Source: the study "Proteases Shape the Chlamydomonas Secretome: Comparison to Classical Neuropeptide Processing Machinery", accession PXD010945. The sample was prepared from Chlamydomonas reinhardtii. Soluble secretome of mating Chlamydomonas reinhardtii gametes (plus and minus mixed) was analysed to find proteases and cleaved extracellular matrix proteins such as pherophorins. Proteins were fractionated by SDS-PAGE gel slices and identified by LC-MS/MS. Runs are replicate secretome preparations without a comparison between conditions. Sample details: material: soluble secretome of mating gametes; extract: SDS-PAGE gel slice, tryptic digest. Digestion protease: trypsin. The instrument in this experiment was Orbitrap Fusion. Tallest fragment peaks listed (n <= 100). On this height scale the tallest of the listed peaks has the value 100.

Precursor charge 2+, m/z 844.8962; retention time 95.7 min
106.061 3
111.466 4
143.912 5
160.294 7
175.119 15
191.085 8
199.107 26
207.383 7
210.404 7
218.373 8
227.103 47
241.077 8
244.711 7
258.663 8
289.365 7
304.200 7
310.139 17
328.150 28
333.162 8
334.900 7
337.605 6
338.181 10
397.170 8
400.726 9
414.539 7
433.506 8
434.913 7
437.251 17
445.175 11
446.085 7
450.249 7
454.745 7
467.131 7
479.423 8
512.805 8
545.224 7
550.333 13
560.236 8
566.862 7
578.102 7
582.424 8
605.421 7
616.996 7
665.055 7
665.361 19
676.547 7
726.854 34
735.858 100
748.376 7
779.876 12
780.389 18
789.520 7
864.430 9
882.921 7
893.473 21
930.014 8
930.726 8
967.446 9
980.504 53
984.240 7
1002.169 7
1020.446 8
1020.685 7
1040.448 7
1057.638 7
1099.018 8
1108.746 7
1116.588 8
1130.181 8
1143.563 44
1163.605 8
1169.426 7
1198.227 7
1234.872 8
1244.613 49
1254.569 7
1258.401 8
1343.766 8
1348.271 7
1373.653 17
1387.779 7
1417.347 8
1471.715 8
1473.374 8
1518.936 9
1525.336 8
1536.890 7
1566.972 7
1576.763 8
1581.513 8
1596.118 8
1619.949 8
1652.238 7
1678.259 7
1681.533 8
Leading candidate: MSPETYSLDDIVYR
Certainty: very high
PTMs: none
Calculated mass: 1687.7763 Da
Bonds covered: 12 of 13
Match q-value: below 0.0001
From protein: threonine synthase (CHLRE_10g451900v5, A8HZZ1)
Position in protein: 60-73
Organism: Chlamydomonas reinhardtii
Order not fixed by the main ion series: M1-S2
Marked peaks: {"y1": 175.119, "y2": 338.181, "y3": 437.251, "y4": 550.333, "y5": 665.361, "y6": 780.389, "y7": 893.473, "y8": 980.504, "y9": 1143.563, "y10": 1244.613, "y11": 1373.653, "y12++": 735.858, "b4": 445.175, "y12-H2O++": 726.854, "a2": 191.085, "internal-PET-H2O": 310.139, "internal-PET": 328.150}